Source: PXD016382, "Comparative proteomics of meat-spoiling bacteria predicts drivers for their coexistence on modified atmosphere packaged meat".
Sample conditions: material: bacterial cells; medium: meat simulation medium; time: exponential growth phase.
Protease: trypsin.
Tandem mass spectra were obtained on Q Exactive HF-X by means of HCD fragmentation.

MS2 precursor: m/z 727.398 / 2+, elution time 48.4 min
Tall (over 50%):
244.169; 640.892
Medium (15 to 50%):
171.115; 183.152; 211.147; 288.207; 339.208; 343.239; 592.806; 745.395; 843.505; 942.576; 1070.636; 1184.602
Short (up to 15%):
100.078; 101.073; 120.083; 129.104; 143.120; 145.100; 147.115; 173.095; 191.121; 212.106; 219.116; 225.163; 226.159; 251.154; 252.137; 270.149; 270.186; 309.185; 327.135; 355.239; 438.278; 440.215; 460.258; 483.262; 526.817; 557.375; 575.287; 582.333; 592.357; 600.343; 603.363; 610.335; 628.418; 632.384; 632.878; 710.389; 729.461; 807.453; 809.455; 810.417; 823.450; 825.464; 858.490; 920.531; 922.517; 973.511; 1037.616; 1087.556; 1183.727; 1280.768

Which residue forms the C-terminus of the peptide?
Arginine, symbol R.

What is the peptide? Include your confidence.
VAVPNDIGIDGDIR (confident)

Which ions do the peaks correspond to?
y2 288.21 | y4 460.26 | y5 575.29 | y7 745.40 | y9 973.51 | y10 1087.56 | y11 1184.60 | y11 2+ 592.81 | b2 171.12 | b3 270.19 | a2 143.12 | internal-PND 327.14
Likely interfering peptide: ATPLQVNTATIVPK (2+, m/z 726.94): y1 147.12 | b2 173.10 | y2 244.17 | b3 270.15 | y3 343.24 | y5 557.38 | y7 729.46 | b8 825.46 | y8 843.51 | y9 942.58 | y10 1070.64 | y11 1183.73